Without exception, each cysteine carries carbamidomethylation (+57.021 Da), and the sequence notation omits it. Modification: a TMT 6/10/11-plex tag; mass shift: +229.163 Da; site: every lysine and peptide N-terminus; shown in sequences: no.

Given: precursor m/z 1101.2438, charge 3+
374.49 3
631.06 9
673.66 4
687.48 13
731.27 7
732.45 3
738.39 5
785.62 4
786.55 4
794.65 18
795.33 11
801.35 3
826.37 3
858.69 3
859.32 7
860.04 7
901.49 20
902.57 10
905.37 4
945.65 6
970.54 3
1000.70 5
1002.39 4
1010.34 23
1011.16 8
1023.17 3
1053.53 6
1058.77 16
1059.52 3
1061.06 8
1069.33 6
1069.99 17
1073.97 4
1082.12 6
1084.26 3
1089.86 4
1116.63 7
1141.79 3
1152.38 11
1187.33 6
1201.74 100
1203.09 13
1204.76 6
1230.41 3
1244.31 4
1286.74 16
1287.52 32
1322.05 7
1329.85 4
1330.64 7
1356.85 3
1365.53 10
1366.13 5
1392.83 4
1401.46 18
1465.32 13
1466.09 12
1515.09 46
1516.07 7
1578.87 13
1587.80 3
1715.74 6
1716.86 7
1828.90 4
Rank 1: SENVKDEITIEGNDIDAVGLSAAQVQQ - very high, 99%
Molecular formula: C134[13C]8H235N35[15N]2O52
Intensity explained: 21%
Bond coverage: 10 of 26
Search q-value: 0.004
Protein: 60S ribosomal protein L9 (PAPYR_7380, A0ABQ8UD58)
Protein's organism: Paratrimastix pyriformis
Neutral mass: 3300.710 Da
Specificity: one end was not made by the enzyme
Interpreted peaks: y9 (901.49) | b10++ (794.65) | b15++ (1058.77) | b8++ (687.48) | y9 iso1 (902.57) | b22++ (1365.53) | b7++ (631.06) | y7 (731.27) | y23++ (1322.05) | y11-H2O (1053.53) | y10 (1000.70) | b21++ (1329.85) | y7 iso1 (732.45) | b10 (1587.80) | y8-H2O (826.37)

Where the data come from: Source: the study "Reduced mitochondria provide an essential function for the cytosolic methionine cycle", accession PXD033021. Species sampled: Paratrimastix pyriformis. The sample: material: cells; tmt channels: differential centrifugation subcellular fractions (LOPIT). Protease for the digest: trypsin. For these measurements the instrument was Orbitrap Fusion and fragmentation was done by CID. Low-resolution MS/MS; allow 0.5 m/z on fragment masses.